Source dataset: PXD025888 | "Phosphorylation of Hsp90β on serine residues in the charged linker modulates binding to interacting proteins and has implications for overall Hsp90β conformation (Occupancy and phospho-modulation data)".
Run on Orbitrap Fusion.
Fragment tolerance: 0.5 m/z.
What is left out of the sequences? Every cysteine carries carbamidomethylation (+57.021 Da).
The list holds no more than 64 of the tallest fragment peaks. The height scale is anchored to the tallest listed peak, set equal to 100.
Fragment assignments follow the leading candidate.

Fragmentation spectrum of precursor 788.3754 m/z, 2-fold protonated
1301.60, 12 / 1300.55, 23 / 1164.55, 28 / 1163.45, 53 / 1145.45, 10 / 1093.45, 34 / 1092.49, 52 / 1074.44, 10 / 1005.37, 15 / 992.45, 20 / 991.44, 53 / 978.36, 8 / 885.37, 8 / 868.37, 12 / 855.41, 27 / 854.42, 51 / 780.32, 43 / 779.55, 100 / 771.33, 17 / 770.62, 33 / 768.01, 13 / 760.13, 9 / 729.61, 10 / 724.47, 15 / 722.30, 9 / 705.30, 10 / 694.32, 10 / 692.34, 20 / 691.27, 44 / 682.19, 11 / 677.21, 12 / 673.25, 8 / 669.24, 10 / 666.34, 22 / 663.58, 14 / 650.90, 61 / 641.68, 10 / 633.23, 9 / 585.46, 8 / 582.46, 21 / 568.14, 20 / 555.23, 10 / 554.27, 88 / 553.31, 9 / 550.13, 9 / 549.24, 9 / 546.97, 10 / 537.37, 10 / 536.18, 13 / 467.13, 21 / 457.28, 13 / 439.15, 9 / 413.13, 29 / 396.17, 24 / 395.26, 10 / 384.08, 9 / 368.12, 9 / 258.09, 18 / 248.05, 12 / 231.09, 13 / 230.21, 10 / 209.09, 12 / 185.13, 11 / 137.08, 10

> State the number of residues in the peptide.
13 residues in total.

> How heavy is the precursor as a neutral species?
Result 1574.736 Da; calc: (m/z − 1.00728) × 2.

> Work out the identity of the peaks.
y(1) +R(+10.01) (185.13), y(4) +SNA (457.28), y(5) +P (554.27), y(6) +H (691.27), y(7) +Y (854.42), y(8) +H (991.44), y(9) +T (1092.49), y(9)^2 (546.97), y(10) +A (1163.45), y(10)^2 (582.46), y(11) +H (1300.55), y(11)^2 (650.90), y(12)^2 +F (724.47), b(3) +QFH (413.13), b(5) +AT (585.46), b(6) +H (722.30), b(7) +Y (885.37), y(4)-18 (439.15), y(9)-18 (1074.44), b(2)-18 (258.09), b(3)-17 (396.17), b(4)-17 (467.13), b(5)-17 (568.14), b(6)-17 (705.30), b(7)-17 (868.37), b(8)-17 (1005.37), a(2) (248.05), a(6) (694.32), prec-18^2 (779.55), y(5)+i (555.23), y(6)+i (692.34), y(7)+i (855.41), y(8)+i (992.45), y(9)+i (1093.45), y(10)+i (1164.55), y(11)+i (1301.60)

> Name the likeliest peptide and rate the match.
QFHATHYHPSNAR(+10.01)
Reliability: 0.99

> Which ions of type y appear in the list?
y1, y4, y5, y6, y7, y8, y9, y10, y11 and y12.

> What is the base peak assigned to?
m/z 779.55 represents prec-18^2, namely the whole peptide after loss of water.

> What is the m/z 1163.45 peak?
Ion: y(10). m/z: 1163.45. Corresponds to the last 10 residues (ATHYHPSNAR), charge 1+.

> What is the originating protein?
Presequence protease, mitochondrial (PITRM1, Q5JRX3), residues 252 to 264.